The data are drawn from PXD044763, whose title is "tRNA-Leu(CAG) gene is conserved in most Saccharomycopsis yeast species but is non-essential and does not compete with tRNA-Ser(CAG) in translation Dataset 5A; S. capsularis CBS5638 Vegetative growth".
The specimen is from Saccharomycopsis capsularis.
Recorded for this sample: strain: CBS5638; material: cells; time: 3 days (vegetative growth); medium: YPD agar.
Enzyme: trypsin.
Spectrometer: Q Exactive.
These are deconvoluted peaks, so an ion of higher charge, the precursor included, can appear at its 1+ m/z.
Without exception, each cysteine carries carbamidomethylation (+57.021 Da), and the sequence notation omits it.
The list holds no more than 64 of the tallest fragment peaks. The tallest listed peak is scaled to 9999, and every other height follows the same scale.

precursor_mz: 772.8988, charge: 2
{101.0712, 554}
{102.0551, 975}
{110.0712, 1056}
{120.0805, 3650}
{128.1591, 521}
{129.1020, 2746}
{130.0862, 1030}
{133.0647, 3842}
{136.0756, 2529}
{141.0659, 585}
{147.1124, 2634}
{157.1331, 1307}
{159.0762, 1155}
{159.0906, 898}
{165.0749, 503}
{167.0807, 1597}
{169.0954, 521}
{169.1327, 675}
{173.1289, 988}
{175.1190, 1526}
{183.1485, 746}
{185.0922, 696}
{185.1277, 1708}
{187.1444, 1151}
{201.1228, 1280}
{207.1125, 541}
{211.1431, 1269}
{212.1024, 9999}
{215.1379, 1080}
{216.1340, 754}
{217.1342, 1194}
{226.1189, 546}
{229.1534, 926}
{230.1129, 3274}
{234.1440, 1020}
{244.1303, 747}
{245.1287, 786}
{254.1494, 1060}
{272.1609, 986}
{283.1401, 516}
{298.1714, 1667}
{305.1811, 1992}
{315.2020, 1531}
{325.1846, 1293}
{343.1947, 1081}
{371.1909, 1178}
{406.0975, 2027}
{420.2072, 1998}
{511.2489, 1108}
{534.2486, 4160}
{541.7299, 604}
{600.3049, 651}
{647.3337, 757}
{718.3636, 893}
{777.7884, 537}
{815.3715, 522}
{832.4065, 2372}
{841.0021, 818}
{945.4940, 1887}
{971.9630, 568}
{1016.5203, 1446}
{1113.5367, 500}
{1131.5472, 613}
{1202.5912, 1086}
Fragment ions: y1 = 147.1124, y2 = 234.1440, y3 = 305.1811, y4 = 420.2072, y5 = 534.2486, y6 = 647.3337, y7 = 718.3636, y8 = 832.4065, y9 = 945.4940, y10 = 1016.5203, y11 = 1131.5472, y12 = 1202.5912, b2 = 159.0762, b3 = 230.1129, b4 = 343.1947, b7 = 600.3049, y1-18 = 129.1020, y1-17 = 130.0862, y2-18 = 216.1340, y11-18 = 1113.5367, b2-18 = 141.0659, b3-18 = 212.1024, b4-18 = 325.1846, b6-18 = 511.2489, a4 = 315.2020, int. AL-28 = 157.1331, int. AL = 185.1277, int. SAL-18 = 254.1494, int. SAL = 272.1609, int. ALAD = 371.1909
Peptide: ASALADALNAINN[Deamidated]ASK [0.98]
Elemental formula: C64H109N19O25
Error: -0.7 ppm
Matched intensity: 58%
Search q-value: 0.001
Protein match: Ribosomal 40S subunit protein S22A (DASC09_018380, A0AAV5QK37)
Observed mass: 1543.783 Da
Stretches of unproven order: A1-S2